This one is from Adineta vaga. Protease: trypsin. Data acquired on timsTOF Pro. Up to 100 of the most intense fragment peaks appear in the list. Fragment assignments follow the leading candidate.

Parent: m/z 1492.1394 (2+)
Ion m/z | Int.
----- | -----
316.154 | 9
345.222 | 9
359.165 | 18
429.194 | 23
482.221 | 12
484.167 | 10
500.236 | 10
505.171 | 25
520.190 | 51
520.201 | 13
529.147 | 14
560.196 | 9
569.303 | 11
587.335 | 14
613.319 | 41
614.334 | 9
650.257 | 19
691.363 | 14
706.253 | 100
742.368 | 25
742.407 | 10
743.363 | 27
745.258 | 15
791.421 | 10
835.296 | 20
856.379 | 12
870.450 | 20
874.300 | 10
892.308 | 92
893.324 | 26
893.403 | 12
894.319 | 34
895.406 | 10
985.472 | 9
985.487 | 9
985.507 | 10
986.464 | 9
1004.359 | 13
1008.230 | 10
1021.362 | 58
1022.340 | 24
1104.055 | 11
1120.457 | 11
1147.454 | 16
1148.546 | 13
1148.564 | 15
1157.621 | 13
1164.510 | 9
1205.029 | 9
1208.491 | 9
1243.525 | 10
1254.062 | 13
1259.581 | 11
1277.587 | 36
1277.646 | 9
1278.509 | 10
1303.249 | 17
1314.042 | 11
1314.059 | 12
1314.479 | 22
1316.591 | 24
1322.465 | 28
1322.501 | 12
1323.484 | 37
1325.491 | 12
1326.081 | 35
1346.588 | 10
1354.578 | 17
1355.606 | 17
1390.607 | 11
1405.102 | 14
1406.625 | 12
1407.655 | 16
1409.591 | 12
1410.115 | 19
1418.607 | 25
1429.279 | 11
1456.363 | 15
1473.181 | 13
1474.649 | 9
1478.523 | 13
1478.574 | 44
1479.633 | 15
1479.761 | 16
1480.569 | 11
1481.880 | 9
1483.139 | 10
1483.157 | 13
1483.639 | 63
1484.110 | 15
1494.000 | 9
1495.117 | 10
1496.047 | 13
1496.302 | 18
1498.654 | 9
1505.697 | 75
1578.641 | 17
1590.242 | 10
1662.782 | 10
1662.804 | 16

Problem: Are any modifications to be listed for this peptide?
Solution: None.

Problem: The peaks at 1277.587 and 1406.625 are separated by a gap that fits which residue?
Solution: That is a gap of 129.038, so it matches glutamate (E) (residue mass 129.043).

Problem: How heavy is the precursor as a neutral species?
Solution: 2982.264 Da, the result of (m/z minus 1.00728) times 2.

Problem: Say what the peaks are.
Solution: b4 429.19; b5-18 482.22; b5 500.24; y5 520.19; b6 613.32; y7 706.25; b7 742.37; y8 835.30; b8 870.45; y9-18 874.30; y9 892.31; b9 985.49; y10 1021.36; b10 1148.55; b11-18 1259.58; b11 1277.59; b25-18^2 1316.59; y13 1322.50; b12 1406.63; b27-18^2 1409.59; b27-17^2 1410.12; b27^2 1418.61; y15 1478.57; prec-18^2 1483.14; prec-17^2 1483.64; b13 1505.70

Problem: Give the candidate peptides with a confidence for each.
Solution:
1) EDLAALEKDYEEVGVDSVEGEGEGEGEE (almost certain)

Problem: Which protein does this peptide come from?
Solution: Tubulin alpha chain (EDS130_LOCUS11318, A0A814BVU2, Adineta ricciae), residues 464 to 491; it is shared, with other genes numbering 8.

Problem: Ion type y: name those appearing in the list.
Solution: y5, y7, y8, y9, y10, y13 and y15.

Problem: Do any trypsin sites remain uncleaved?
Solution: Uncut after K8; total 1.

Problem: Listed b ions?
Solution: b4, b5, b6, b7, b8, b9, b10, b11, b12, b13 and b27.